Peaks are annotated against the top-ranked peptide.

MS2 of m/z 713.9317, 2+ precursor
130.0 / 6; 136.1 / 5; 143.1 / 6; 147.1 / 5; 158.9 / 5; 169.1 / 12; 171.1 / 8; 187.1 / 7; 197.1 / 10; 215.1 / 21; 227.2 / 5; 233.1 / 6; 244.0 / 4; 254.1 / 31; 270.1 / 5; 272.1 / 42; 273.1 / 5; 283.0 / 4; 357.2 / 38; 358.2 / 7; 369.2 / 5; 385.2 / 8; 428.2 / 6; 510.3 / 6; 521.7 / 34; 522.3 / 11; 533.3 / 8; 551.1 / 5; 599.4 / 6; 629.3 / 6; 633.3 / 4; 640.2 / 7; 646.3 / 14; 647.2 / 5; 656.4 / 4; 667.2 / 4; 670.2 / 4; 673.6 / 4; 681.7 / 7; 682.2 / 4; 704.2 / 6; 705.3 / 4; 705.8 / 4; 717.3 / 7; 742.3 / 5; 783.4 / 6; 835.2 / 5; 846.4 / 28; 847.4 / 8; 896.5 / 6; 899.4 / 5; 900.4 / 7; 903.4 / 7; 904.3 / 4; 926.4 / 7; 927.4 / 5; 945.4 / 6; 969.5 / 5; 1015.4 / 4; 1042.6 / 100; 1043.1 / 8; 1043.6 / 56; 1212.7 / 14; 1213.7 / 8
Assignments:
130.0: y1-NH3
147.1: y1
187.1: a2
197.1: b2-H2O
215.1: b2
254.1: b3-H2O
272.1: b3
357.2: a4
385.2: b4
428.2: y4-H2O
521.7: y10²⁺
533.3: y5
629.3: y6-NH3
646.3: y6
647.2: y6 M+1
742.3: y7-NH3
846.4: y8
847.4: y8 M+1
945.4: y9
1042.6: y10
1212.7: y12
1213.7: y12 M+1
Ranking:
1) ITGLPVSIISDAIK (confidence 99%)
PTMs: none | Calculated monoisotopic mass: 1425.8443 Da | Precursor error: +3.2 ppm | Matched intensity: 59% | Neutral mass: 1425.849 Da

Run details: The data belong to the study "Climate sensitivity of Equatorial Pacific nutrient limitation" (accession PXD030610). Surface-seawater microbial communities were sampled at five major sites along a tropical Pacific transect running from iron-limited to nitrogen-limited waters, alongside nutrient-addition bioassays and fluorescence measurements. The metaproteomes, focused on Prochlorococcus nutrient-stress and photosystem proteins, were compared across the iron-to-nitrogen limitation transition. Experimental condition: organism: marine plankton community; material: filtered near-surface seawater particles. The protease used was trypsin. Spectra from Orbitrap Fusion. Fragments were measured at unit resolution, so match them within 0.5 m/z.